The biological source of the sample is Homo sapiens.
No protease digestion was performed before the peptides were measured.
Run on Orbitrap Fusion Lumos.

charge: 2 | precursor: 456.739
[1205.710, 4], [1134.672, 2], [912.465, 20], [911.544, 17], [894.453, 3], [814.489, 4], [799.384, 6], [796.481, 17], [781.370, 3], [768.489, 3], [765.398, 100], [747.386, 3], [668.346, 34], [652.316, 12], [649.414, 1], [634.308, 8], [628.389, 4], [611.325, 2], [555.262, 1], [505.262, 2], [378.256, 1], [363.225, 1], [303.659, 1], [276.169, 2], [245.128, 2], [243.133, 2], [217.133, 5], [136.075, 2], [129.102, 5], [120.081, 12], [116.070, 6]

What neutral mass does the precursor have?
Result 911.463 Da; calc: (m/z − 1.00728) × 2.

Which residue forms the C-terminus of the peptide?
Leucine or isoleucine, L/I.

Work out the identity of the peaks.
Imm-F (120.081); a2 (217.133); y2-H2O (243.133); b2 (245.128); PGGRH internal (505.262); y5 (611.325); PGGRHE internal (634.308); y6 (668.346); y7-H2O (747.386); y7 (765.398); b7 (781.370); p (912.465)

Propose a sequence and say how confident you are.
FPGGRHEL
Conf.: 0.99
Alternatives: -